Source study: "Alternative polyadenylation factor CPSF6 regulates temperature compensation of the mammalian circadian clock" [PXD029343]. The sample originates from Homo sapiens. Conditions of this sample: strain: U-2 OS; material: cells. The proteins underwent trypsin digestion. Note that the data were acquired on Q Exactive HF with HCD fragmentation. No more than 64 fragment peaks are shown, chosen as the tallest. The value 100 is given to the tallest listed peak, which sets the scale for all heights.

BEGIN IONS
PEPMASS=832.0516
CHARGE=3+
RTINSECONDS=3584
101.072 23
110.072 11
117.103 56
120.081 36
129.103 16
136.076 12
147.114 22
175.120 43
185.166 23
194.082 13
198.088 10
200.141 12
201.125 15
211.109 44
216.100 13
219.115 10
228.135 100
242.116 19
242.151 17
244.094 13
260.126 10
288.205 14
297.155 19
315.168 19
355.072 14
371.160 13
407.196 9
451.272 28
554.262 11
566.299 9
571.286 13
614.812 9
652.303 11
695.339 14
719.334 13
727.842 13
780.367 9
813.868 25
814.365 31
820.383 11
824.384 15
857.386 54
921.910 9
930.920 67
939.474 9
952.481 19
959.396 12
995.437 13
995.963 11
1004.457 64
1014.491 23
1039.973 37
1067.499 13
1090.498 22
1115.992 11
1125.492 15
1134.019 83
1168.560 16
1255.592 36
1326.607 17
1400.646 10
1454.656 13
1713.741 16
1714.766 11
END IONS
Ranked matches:
  VQSTAFFSGDQASTDKEEDYIR (0.99)
Mods: none; Mass error: +1.4 ppm; Bond coverage: 18 of 21; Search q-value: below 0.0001; Source protein: Ribonuclease H2 subunit B (RNASEH2B, Q5TBB1); Organism: Homo sapiens; Precursor neutral mass: 2493.133 Da; Residues the ladder does not order: V1-Q2, G9-D10, Q11-A12
Peak labels: 175.120 -> y1 | 288.205 -> y2 | 451.272 -> y3 | 566.299 -> y4 | 695.339 -> y5 | 824.384 -> y6 | 952.481 -> y7 | 1067.499 -> y8 | 1168.560 -> y9 | 1255.592 -> y10 | 727.842 -> y12(2+) | 813.868 -> y14(2+) | 1713.741 -> y15 | 857.386 -> y15(2+) | 930.920 -> y16(2+) | 1004.457 -> y17(2+) | 1039.973 -> y18(2+) | 1090.498 -> y19(2+) | 1134.019 -> y20(2+) | 228.135 -> b2 | 315.168 -> b3 | 1326.607 -> b13 | 719.334 -> y12-17(2+) | 921.910 -> y16-18(2+) | 995.437 -> y17-18(2+) | 1125.492 -> y20-17(2+) | 211.109 -> b2-17 | 297.155 -> b3-18 | 200.141 -> a2 | 198.088 -> int(QS-18) | 216.100 -> int(QS) | 219.115 -> int(AF) | 242.116 -> int(STA-18) | 244.094 -> int(DQ) | 260.126 -> int(STA) | 407.196 -> int(STAF) | 101.072 -> imm. Q | 120.081 -> imm. F | 136.076 -> imm. Y | 814.365 -> y14(2+) 13C